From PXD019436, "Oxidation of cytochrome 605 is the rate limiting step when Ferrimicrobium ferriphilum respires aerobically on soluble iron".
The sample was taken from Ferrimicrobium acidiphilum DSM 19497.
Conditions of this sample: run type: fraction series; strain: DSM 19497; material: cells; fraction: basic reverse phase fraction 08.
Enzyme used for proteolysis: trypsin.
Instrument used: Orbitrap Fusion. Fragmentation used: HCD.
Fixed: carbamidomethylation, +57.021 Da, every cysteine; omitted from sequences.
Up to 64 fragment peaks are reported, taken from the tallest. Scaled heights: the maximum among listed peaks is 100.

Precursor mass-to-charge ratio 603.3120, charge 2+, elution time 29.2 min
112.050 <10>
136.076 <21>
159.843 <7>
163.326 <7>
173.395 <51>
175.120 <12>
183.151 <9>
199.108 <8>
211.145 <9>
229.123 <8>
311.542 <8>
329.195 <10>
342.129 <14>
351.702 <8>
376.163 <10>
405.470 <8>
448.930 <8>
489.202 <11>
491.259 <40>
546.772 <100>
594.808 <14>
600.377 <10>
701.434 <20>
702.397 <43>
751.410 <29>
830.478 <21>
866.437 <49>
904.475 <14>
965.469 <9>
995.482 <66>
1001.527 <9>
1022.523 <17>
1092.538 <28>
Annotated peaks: 546.772 -> y(9)^2 | 995.482 -> y(8) | 866.437 -> y(7) | 491.259 -> y(4) | 751.410 -> y(6) | 1092.538 -> y(9) | 342.129 -> internal PED | 175.120 -> y(1) | 489.202 -> internal PEDF | 211.145 -> b(2) | 183.151 -> a(2)
Peptide call: LPEDFISTQR (prob. 0.99)
Modifications: none; Elemental formula: C53H84N14O18; Precursor mass error: +0.5 ppm; Bond coverage: 6 of 9; Protein match: p-aminobenzoate N-oxygenase AurF (FEAC_14740, A0A0D8FUP8); Species: Ferrimicrobium acidiphilum; Peptide ends: one end was not made by the enzyme